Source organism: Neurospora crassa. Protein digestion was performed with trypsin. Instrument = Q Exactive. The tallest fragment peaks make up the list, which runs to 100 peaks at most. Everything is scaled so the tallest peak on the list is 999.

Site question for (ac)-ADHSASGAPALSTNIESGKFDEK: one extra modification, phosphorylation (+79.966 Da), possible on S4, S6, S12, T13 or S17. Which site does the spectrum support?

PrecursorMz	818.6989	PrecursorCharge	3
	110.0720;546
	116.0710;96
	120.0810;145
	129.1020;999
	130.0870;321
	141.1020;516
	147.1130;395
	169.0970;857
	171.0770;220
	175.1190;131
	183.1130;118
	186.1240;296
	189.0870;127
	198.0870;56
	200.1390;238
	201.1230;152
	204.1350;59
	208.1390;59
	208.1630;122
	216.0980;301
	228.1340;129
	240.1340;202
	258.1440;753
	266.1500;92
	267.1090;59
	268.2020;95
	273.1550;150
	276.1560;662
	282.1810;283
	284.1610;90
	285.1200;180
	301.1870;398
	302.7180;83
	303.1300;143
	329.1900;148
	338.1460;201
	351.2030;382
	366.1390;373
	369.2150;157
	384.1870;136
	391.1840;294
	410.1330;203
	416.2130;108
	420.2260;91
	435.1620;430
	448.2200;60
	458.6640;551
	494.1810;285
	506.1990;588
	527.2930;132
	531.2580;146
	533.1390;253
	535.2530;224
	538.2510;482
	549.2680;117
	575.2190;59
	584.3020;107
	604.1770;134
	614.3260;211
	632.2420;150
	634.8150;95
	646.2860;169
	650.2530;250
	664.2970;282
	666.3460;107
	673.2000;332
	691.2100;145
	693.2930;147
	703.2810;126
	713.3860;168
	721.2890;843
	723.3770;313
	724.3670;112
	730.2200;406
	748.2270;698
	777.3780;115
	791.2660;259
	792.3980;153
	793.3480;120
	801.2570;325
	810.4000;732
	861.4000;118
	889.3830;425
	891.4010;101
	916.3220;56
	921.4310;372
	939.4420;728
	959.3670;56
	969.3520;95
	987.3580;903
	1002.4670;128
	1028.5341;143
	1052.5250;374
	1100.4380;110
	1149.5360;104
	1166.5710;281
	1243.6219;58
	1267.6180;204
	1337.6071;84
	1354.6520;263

Modification site S4, peptide (ac)-ADHS(ph)ASGAPALSTNIESGKFDEK. b4 at 533.1390 and b5 at 604.1770 will fit S4 but will not fit S6. Ion(s) b9^2 at 458.6640, b7 at 748.2270 and b10 at 987.3580: match for S4, no match for S12. S4 accounts for b9^2 at 458.6640, b7 at 748.2270 and b10 at 987.3580, which T13 cannot do.

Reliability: high, 99%
Annotated peaks:
147.1130 → y1
276.1560 → y2
391.1840 → y3
538.2510 → y4
666.3460 → y5
810.4000 → y7
939.4420 → y8
1052.5250 → y9
1166.5710 → y10
1267.6180 → y11
1354.6520 → y12
366.1390 → b3
533.1390 → b4
604.1770 → b5
691.2100 → b6
748.2270 → b7
410.1330 → b8^2
916.3220 → b9
458.6640 → b9^2
987.3580 → b10
494.1810 → b10^2
1100.4380 → b11
129.1020 → y1-H2O
130.0870 → y1-NH3
258.1440 → y2-H2O
921.4310 → y8-H2O
1149.5360 → y10-NH3
435.1620 → b4-H3PO4
506.1990 → b5-H3PO4
673.2000 → b6-H2O
650.2530 → b7-H3PO4
730.2200 → b7-H2O
721.2890 → b8-H3PO4
801.2570 → b8-H2O
889.3830 → b10-H3PO4
969.3520 → b10-H2O
1002.4670 → b11-H3PO4
338.1460 → a3
959.3670 → a10
141.1020 → AP-CO internal
169.0970 → AP internal
171.0770 → ST-H2O internal
183.1130 → LS-H2O internal
186.1240 → GK internal
189.0870 → ST internal
198.0870 → TN-H2O internal
200.1390 → NI-CO internal
201.1230 → LS internal
216.0980 → TN internal
228.1340 → NI internal
240.1340 → APA internal
273.1550 → SGK internal
282.1810 → PAL internal
285.1200 → STN-H2O internal
303.1300 → STN internal
369.2150 → PALS internal
416.2130 → LSTN internal
420.2260 → SGKF internal
448.2200 → GKFD internal
584.3020 → PALSTN internal
110.0720 → imm. H
120.0810 → imm. F